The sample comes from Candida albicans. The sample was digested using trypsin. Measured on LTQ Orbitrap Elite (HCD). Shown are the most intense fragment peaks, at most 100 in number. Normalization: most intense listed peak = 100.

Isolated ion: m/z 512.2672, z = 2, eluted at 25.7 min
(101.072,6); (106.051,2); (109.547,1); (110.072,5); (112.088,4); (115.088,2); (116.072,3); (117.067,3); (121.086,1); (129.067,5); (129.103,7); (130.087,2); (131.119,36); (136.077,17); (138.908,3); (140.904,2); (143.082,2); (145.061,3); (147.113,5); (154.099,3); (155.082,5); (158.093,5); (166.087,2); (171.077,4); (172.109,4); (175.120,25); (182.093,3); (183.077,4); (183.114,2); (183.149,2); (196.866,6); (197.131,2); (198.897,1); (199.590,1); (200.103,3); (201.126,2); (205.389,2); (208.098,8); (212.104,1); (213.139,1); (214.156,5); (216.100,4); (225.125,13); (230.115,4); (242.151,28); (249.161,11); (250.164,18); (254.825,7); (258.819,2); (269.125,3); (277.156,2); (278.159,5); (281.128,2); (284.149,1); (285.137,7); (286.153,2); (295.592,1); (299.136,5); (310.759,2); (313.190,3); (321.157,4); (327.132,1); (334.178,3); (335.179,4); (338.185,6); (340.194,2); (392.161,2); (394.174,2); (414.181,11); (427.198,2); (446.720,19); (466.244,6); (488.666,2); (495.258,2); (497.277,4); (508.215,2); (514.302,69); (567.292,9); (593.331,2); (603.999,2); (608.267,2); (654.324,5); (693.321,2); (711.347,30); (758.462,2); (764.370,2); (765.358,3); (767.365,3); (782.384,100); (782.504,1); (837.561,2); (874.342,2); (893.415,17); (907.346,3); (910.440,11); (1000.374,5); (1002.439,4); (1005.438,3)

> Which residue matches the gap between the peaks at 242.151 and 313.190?
Difference 71.039, in line with alanine (A) (residue mass 71.037).

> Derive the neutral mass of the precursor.
Neutral mass = 2 × (m/z − 1.00728) = 1022.520 Da.

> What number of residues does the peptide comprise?
The peptide has 9 residues.

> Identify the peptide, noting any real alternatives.
IQAGSTQYR
Confidence: confident

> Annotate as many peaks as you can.
101.072 [immonium Q] | 112.088 [immonium R-NH3] | 117.067 [internal GS-CO] | 129.067 [internal AG] | 136.077 [immonium Y] | 145.061 [internal GS] | 158.093 [y1-NH3] | 172.109 [internal QA-CO] | 175.120 [y1] | 200.103 [internal QA] | 212.104 [internal TQ-H2O] | 214.156 [a2] | 216.100 [internal AGS] | 225.125 [b2-NH3] | 230.115 [internal TQ] | 242.151 [b2] | 284.149 [y4++] | 313.190 [b3] | 321.157 [y2-NH3] | 338.185 [y2] | 446.720 [y8-H2O++] | 466.244 [y3] | 567.292 [y4] | 654.324 [y5] | 711.347 [y6] | 764.370 [y7-H2O] | 765.358 [y7-NH3] | 782.384 [y7] | 893.415 [y8-NH3] | 910.440 [y8]

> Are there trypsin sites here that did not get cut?
Zero.

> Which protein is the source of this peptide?
Mitochondrial thiamine pyrophosphate carrier 1 (CAALFM_CR05480WA, A0A1D8PT04), residues 225 to 233.